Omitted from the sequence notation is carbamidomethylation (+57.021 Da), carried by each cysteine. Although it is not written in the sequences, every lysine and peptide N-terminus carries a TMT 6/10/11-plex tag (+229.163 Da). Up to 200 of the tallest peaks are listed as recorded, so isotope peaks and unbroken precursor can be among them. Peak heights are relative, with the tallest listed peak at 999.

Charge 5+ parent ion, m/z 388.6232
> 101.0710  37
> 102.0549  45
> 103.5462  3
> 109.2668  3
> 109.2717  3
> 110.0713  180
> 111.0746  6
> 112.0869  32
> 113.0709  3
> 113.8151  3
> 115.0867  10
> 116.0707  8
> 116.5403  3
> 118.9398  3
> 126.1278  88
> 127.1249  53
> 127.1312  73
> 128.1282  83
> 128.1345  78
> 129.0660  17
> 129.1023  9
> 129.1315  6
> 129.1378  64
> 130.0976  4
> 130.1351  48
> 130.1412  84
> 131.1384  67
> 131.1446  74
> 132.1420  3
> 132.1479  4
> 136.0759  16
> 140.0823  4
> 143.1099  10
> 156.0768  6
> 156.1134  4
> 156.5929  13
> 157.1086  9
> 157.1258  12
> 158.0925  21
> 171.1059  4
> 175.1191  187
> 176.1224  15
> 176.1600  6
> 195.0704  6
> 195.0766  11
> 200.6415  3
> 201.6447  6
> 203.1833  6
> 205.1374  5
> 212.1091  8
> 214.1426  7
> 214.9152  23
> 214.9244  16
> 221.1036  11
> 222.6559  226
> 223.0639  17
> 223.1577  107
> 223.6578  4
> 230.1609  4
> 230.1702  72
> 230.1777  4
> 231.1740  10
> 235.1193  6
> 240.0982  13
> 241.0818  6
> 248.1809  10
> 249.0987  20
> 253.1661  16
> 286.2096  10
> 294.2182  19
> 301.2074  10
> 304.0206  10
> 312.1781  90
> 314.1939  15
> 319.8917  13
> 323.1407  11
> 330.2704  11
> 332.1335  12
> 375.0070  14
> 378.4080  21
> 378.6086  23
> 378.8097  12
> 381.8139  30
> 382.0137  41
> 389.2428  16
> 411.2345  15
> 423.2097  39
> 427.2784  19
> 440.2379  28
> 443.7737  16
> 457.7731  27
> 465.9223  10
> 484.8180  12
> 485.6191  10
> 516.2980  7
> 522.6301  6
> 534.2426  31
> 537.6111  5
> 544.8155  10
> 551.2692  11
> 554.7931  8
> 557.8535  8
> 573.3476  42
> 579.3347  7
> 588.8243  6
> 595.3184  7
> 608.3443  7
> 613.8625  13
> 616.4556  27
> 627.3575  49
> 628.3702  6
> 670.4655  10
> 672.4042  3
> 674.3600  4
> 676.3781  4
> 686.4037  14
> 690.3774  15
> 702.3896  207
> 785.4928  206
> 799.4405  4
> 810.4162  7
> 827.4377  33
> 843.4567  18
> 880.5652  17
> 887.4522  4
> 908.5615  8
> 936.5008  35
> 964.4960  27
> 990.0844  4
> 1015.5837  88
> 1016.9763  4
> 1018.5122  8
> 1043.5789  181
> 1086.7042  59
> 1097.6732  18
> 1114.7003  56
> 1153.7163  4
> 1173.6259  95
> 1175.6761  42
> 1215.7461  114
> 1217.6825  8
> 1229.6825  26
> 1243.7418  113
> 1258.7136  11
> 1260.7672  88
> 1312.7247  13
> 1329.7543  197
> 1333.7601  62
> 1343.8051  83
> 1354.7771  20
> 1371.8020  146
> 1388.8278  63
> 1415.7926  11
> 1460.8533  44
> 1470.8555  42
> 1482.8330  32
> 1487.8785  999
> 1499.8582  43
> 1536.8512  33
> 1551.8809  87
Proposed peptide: KLREEEQQQHR - near certain
Mods: only the fixed ones; Molecular formula: C76[13C]8H141N25[15N]2O25; Theoretical neutral mass: 1938.0801 Da; Error: -0.2 ppm; Explained intensity: 37%; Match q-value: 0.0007; Residues the ladder does not order: L2-R3
Ion assignments:
ion	m/z
Imm-Q	101.07
Imm-E	102.05
Imm-H	110.07
Imm-H+i	111.07
Imm-R-NH3	112.09
reporter	126.13
reporter	127.12
reporter	127.13
reporter	128.13
reporter	128.13
reporter	129.13
reporter	129.14
reporter	130.14
reporter	130.14
reporter	131.14
reporter	131.14
reporter+i	132.14
reporter+i	132.15
y2^2	156.59
y1-H2O	157.11
y1-NH3	158.09
y1	175.12
y1+i	176.12
y3-NH3^2	212.11
intact tag	230.17
intact tag+i	231.17
b3^3	286.21
b1^2	294.22
y2	312.18
y3-NH3	423.21
y3	440.24
b4-NH3^2	484.82
y4-NH3	551.27
b5^2	557.85
b6-NH3^2	613.86
b7^2	686.40
a5	1086.70
b5-NH3	1097.67
b5	1114.70
a6	1215.75
b6	1243.74
a7	1343.81
b7-NH3	1354.78
b7	1371.80
b8-NH3	1482.83
b8	1499.86

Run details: Species of origin: Homo sapiens. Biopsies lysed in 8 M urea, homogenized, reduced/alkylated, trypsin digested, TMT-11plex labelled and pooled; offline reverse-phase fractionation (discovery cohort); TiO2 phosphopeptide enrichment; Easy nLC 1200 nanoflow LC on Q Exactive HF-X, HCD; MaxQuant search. Sample conditions: material: esophageal biopsy; multiplexed: Barrett's esophagus, paired adjacent normal and non-Barrett's control biopsies. Protease: trypsin. The instrument in this experiment was Q Exactive HF-X. Fragment m/z values are singly charged equivalents where a charge could be assigned, and as recorded otherwise.